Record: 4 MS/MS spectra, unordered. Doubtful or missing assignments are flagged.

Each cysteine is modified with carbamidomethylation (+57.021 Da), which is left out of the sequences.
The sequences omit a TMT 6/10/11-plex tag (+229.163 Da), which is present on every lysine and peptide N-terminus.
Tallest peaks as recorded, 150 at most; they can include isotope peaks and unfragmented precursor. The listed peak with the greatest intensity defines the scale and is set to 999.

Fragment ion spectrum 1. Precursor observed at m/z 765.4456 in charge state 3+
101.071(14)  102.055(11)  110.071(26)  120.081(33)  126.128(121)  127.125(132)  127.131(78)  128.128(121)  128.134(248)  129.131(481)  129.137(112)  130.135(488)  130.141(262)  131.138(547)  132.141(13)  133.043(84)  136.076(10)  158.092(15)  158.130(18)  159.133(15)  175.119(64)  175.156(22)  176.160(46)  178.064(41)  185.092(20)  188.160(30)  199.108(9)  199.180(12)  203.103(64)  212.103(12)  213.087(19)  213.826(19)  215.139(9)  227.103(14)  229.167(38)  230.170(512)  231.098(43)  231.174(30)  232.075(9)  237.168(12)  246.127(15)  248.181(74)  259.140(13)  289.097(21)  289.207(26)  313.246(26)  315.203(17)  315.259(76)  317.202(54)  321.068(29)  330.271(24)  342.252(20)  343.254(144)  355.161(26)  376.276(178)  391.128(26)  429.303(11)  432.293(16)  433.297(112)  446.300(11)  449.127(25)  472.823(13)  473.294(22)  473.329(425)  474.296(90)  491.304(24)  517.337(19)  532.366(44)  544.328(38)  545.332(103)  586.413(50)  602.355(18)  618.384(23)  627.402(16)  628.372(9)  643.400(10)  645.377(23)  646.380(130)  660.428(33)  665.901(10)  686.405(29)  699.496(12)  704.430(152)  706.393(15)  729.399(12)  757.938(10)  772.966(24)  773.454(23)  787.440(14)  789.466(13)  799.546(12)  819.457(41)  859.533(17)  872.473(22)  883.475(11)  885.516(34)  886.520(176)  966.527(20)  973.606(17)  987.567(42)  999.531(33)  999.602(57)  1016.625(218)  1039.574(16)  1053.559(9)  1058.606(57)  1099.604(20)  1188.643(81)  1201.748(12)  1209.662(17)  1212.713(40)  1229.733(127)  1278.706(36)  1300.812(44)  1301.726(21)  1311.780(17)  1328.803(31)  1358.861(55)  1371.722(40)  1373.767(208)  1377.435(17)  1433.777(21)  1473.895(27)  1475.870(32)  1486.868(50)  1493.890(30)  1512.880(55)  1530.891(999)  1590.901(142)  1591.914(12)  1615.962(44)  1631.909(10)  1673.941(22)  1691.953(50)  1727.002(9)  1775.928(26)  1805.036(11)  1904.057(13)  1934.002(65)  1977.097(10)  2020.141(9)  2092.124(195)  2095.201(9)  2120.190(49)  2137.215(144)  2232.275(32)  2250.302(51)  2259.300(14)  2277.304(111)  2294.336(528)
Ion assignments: 175.119 = y_1 +R; 704.430 = y_6; 819.457 = y_7 +N[Deamidated]; 966.527 = y_8 +F; 1278.706 = y_11 +VNV; 1016.625 = b_5; 1229.733 = b_7 +VN; 1328.803 = b_8 +V; 1475.870 = b_9 +F; 1590.901 = b_10 +N[Deamidated]; 1691.953 = b_11 +T; 1805.036 = b_12 +I; 158.092 = y_1-NH3; 259.140 = y_2-NH3; 999.602 = b_5-NH3; 1212.713 = b_7-NH3; 1311.780 = b_8-NH3; 787.440 = b_10-NH3++; 1673.941 = b_11-H2O; 1201.748 = a_7; 1300.812 = a_8; 2294.336 = precursor; 120.081 = immonium F; 230.170 = cleaved tag; 126.128 = reporter ion; 127.125 = reporter ion; 127.131 = reporter ion; 128.128 = reporter ion; 128.134 = reporter ion; 129.131 = reporter ion; 129.137 = reporter ion; 130.135 = reporter ion; 130.141 = reporter ion; 131.138 = reporter ion; 132.141 = reporter ion M+1; 231.174 = cleaved tag M+1; 1591.914 = b_10 M+1
Shortlist:
1) RKGTDVNVFN[Deamidated]TILTTR 85%
Modifications: deamidation on N10; Theoretical neutral mass: 2293.3160 Da; Protein's organism: Homo sapiens

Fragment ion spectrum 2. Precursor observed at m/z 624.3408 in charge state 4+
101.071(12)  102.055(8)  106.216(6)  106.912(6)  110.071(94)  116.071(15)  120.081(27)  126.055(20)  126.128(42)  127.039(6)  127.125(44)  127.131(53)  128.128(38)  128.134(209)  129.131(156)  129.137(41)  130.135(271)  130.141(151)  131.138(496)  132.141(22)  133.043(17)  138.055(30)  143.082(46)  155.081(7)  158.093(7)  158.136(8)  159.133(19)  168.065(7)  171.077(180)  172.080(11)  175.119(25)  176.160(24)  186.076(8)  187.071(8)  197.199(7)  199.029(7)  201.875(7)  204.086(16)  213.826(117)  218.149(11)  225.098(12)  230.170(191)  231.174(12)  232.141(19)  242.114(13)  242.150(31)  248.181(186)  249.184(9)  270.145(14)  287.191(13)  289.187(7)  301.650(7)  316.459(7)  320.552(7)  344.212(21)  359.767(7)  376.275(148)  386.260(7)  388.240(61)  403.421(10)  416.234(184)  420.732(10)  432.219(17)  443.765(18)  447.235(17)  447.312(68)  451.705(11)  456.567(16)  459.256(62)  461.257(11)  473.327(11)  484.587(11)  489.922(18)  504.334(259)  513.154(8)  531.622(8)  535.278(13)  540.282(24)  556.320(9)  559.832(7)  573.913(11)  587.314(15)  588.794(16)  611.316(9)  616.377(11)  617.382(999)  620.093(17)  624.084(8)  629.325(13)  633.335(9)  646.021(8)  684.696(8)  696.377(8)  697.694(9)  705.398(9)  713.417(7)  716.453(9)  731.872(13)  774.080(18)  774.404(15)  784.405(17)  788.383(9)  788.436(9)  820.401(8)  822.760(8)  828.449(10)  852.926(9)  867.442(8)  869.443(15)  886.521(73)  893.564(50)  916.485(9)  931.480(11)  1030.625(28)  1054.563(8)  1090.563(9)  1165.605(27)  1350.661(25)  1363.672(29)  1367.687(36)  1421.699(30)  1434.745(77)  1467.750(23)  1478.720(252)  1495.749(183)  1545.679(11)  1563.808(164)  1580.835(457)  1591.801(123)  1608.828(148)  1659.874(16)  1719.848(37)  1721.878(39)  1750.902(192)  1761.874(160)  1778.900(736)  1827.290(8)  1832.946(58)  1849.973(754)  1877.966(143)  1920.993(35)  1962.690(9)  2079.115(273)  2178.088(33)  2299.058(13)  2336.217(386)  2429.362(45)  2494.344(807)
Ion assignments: 376.275 = y_1 +K; 447.312 = y_2 +A; 504.334 = y_3 +G; 617.382 = y_4 +P[Oxidation]; 716.453 = y_5 +V; 886.521 = y_7 +P[Oxidation]G; 443.765 = y_7++; 828.449 = y_15++; 2079.115 = y_19; 287.191 = b_1 +G; 416.234 = b_2 +E; 1367.687 = b_11; 456.567 = b_11+++; 1495.749 = b_13 +AG; 1608.828 = b_14 +I; 1721.878 = b_15 +P[Oxidation]; 1778.900 = b_16 +G; 1877.966 = b_17 +V; 611.316 = b_10-NH3++; 1350.661 = b_11-NH3; 1421.699 = b_12-NH3; 1478.720 = b_13-NH3; 1591.801 = b_14-NH3; 852.926 = b_15-NH3++; 1761.874 = b_16-NH3; 388.240 = a_2; 1467.750 = a_13; 1580.835 = a_14; 1750.902 = a_16; 1849.973 = a_17; 2494.344 = precursor; 143.082 = internal P[Oxidation]G-CO; 155.081 = internal GP; 171.077 = internal P[Oxidation]G; 187.071 = internal GE; 242.114 = internal P[Oxidation]GA; 242.150 = internal AGI; 270.145 = internal P[Oxidation]GV; 102.055 = immonium E; 230.170 = cleaved tag; 126.128 = reporter ion; 127.125 = reporter ion; 127.131 = reporter ion; 128.128 = reporter ion; 128.134 = reporter ion; 129.131 = reporter ion; 129.137 = reporter ion; 130.135 = reporter ion; 130.141 = reporter ion; 131.138 = reporter ion; 132.141 = reporter ion M+1; 172.080 = internal P[Oxidation]G M+1; 231.174 = cleaved tag M+1
Shortlist:
1) GEP[Oxidation]GPRGERGEAGIP[Oxidation]GVP[Oxidation]GAK 60%

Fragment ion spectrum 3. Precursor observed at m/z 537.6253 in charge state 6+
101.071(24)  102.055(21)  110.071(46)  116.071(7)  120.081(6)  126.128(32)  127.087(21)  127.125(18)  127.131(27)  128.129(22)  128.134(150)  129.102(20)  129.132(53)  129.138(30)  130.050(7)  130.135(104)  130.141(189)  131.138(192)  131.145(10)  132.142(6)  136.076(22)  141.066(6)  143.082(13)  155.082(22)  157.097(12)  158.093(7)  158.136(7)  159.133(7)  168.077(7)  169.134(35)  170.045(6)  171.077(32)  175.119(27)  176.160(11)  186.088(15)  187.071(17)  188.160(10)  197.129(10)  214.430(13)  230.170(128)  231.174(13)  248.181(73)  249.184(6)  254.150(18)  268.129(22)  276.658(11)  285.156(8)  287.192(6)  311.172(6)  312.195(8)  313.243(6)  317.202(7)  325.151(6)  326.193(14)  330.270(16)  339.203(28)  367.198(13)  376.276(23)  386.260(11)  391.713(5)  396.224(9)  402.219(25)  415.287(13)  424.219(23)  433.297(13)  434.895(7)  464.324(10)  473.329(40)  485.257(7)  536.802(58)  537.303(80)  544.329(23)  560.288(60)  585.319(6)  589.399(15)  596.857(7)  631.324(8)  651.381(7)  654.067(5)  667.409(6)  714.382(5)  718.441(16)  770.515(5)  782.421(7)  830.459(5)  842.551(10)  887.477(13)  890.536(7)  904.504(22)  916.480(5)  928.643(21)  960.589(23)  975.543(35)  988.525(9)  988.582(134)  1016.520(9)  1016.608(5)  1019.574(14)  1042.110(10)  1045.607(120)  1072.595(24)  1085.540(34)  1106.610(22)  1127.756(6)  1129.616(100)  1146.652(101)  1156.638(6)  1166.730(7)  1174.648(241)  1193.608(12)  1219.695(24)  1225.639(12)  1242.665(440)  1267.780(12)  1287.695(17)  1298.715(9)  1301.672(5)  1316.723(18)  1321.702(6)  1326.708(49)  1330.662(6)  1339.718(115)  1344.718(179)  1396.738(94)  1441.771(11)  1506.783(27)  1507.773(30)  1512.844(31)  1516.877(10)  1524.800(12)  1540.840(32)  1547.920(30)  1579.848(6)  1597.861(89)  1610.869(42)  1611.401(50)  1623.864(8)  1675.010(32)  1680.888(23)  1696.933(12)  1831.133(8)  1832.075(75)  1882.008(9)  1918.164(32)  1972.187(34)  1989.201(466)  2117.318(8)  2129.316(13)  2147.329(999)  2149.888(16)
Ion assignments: 175.119 = y_1 +R; 589.399 = y_3 +GK; 718.441 = y_4 +E; 904.504 = y_6 +GE; 975.543 = y_7 +A; 1072.595 = y_8 +P; 1129.616 = y_9 +G; 1242.665 = y_10 +P[Oxidation]; 1339.718 = y_11 +P; 1396.738 = y_12 +G; 1524.800 = y_13 +Q; 1623.864 = y_14 +V; 1680.888 = y_15 +G; 287.192 = b_1 +G; 402.219 = b_2 +D; 560.288 = b_4 +TG; 631.324 = b_5 +A; 988.582 = b_6 +K; 1045.607 = b_7 +G; 1174.648 = b_8 +E; 1287.695 = b_9 +P[Oxidation]; 1344.718 = b_10 +G; 1441.771 = b_11 +P; 1540.840 = b_12 +V; 1597.861 = b_13 +G; 1696.933 = b_14 +V; 1882.008 = b_16 +QG; 158.093 = y_1-NH3; 830.459 = y_5-NH3; 887.477 = y_6-NH3; 1225.639 = y_10-NH3; 1321.702 = y_11-H2O; 1506.783 = y_13-H2O; 1507.773 = y_13-NH3; 485.257 = b_3-H2O; 1156.638 = b_8-H2O; 1326.708 = b_10-H2O; 1579.848 = b_13-H2O; 960.589 = a_6; 1146.652 = a_8; 1316.723 = a_10; 1512.844 = a_12; 1610.869 = precursor++; 127.087 = internal GP-CO; 129.102 = internal VG-CO; 143.082 = internal P[Oxidation]G-CO; 155.082 = internal GP; 157.097 = internal VG; 169.134 = internal PV-CO; 171.077 = internal P[Oxidation]G; 186.088 = internal QG; 187.071 = internal GE; 197.129 = internal PV; 254.150 = internal GPV; 268.129 = internal P[Oxidation]GP; 285.156 = internal GVQ; 311.172 = internal GPVG; 325.151 = internal GPP[Oxidation]G; 367.198 = internal P[Oxidation]GPV; 415.287 = internal KG; 424.219 = internal P[Oxidation]GPVG; 544.329 = internal KGE; 101.071 = immonium Q; 102.055 = immonium E; 230.170 = cleaved tag; 126.128 = reporter ion; 127.125 = reporter ion; 127.131 = reporter ion; 128.129 = reporter ion; 128.134 = reporter ion; 129.132 = reporter ion; 129.138 = reporter ion; 130.135 = reporter ion; 130.141 = reporter ion; 131.138 = reporter ion; 131.145 = reporter ion; 132.142 = reporter ion M+1; 231.174 = cleaved tag M+1
Shortlist:
1) GDTGAKGEP[Oxidation]GPVGVQGPP[Oxidation]GPAGEEGKR 90%
Modifications: oxidation on P9 and oxidation on P18; Theoretical neutral mass: 3219.7093 Da; Protein's organism: Homo sapiens

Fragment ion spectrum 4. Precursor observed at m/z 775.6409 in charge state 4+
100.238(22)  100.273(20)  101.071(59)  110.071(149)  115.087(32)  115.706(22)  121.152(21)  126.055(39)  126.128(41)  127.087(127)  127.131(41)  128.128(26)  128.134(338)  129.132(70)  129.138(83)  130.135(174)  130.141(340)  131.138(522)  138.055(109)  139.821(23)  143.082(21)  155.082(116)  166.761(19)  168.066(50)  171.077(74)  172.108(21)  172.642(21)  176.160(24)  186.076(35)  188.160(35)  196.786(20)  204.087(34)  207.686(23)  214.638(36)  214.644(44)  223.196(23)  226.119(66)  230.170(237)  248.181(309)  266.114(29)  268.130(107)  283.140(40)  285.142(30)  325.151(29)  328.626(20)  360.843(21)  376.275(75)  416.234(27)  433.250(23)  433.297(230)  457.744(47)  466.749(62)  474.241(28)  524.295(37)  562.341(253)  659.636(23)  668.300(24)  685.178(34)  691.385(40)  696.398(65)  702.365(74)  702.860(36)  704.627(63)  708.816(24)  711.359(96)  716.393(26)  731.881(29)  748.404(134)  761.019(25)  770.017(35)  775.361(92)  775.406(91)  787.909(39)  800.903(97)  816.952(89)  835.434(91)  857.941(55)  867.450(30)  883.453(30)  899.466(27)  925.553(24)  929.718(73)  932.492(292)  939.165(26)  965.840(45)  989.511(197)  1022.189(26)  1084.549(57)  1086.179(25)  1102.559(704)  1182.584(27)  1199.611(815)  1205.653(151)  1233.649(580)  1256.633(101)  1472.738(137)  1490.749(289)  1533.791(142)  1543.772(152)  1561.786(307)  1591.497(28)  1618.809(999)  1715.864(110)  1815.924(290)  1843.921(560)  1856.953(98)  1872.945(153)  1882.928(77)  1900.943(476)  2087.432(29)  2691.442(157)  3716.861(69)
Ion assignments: -
Shortlist: not identified

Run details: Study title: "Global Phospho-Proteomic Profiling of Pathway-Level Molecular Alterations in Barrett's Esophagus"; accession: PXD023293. The sample originates from Homo sapiens. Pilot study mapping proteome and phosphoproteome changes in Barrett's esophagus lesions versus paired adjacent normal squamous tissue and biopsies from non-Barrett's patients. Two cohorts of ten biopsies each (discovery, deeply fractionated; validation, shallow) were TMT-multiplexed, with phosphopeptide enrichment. For digestion, trypsin was used. Instrument: Q Exactive HF-X. Multiply charged fragments may be listed at their singly charged m/z, since the data were charge-deconvoluted.